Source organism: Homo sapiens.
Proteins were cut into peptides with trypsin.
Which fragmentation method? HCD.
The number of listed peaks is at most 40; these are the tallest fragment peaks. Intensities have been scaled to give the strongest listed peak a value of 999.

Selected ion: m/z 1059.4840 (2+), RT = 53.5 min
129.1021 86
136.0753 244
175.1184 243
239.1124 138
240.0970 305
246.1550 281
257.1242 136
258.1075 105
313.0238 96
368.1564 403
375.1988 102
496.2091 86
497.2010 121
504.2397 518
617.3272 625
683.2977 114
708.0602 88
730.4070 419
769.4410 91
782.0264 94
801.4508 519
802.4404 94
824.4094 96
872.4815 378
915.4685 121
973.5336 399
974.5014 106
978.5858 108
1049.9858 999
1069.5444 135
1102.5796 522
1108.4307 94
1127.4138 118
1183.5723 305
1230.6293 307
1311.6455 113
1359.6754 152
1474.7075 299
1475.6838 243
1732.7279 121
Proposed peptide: QQQEEDEQETAALLEEAR selected as M+1 (confidence 0.90)
Elemental formula: C85H137N25O38; Theoretical neutral mass: 2115.9556 Da; Explained intensity: 75%; Cleavages seen: 14 of 17; Source protein: Splicing factor YJU2 (YJU2, Q9BW85); Species: Homo sapiens
Marked peaks: 175.12 y1 | 246.16 y2 | 375.20 y3 | 504.24 y4 | 617.33 y5 | 730.41 y6 | 801.45 y7 | 872.48 y8 | 973.53 y9 | 1102.58 y10 | 1230.63 y11 | 1359.68 y12 | 1474.71 y13 | 257.12 b2 | 239.11 b2-18 | 240.10 b2-17 | 368.16 b3-17 | 496.21 b4-18 | 497.20 b4-17 | 1127.41 b9-17 | 1049.99 p-18^2 | 258.11 int QE